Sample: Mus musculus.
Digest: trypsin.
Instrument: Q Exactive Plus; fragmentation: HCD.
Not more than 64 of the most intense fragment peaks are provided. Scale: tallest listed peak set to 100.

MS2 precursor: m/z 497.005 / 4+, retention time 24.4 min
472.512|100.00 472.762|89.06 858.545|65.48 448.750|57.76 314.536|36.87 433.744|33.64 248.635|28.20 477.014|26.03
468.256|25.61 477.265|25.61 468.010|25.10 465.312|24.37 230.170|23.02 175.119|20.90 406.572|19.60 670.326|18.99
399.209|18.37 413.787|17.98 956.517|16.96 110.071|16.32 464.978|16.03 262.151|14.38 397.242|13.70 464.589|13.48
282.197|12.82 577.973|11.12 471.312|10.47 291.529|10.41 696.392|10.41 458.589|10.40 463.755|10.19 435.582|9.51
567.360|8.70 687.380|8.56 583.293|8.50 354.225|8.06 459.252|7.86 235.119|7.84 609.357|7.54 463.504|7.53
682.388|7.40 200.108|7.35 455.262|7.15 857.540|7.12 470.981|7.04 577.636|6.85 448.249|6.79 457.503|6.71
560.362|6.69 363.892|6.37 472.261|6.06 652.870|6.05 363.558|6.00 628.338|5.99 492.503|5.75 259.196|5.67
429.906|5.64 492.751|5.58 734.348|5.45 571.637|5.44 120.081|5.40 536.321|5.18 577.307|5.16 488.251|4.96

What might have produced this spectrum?
(tmt)-RK(tmt)ES(ph)FESSPHSR
Conf.: near certain

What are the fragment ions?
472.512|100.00[precursor-98^4] 472.762|89.06[precursor-98^4 iso1] 858.545|65.48[unknown] 448.750|57.76[unknown] 314.536|36.87[unknown] 433.744|33.64[unknown] 248.635|28.20[y(4)^2] 477.014|26.03[unknown]
468.256|25.61[unknown] 477.265|25.61[unknown] 468.010|25.10[unknown] 465.312|24.37[unknown] 230.170|23.02[whole tag] 175.119|20.90[y(1)] 406.572|19.60[unknown] 670.326|18.99[y(6)]
399.209|18.37[y(3)] 413.787|17.98[unknown] 956.517|16.96[unknown] 110.071|16.32[imm H] 464.978|16.03[unknown] 262.151|14.38[y(2)] 397.242|13.70[unknown] 464.589|13.48[unknown]
282.197|12.82[unknown] 577.973|11.12[unknown] 471.312|10.47[unknown] 291.529|10.41[b(3)^3] 696.392|10.41[b(8)-98^2] 458.589|10.40[unknown] 463.755|10.19[unknown] 435.582|9.51[unknown]
567.360|8.70[unknown] 687.380|8.56[unknown] 583.293|8.50[y(5)] 354.225|8.06[unknown] 459.252|7.86[unknown] 235.119|7.84[unknown] 609.357|7.54[b(6)-98^2] 463.504|7.53[unknown]
682.388|7.40[unknown] 200.108|7.35[y(3)^2] 455.262|7.15[unknown] 857.540|7.12[unknown] 470.981|7.04[unknown] 577.636|6.85[unknown] 448.249|6.79[unknown] 457.503|6.71[unknown]
560.362|6.69[unknown] 363.892|6.37[unknown] 472.261|6.06[unknown] 652.870|6.05[b(7)-98^2] 363.558|6.00[unknown] 628.338|5.99[unknown] 492.503|5.75[precursor-18^4] 259.196|5.67[unknown]
429.906|5.64[unknown] 492.751|5.58[precursor-17^4] 734.348|5.45[unknown] 571.637|5.44[unknown] 120.081|5.40[imm F] 536.321|5.18[unknown] 577.307|5.16[unknown] 488.251|4.96[unknown]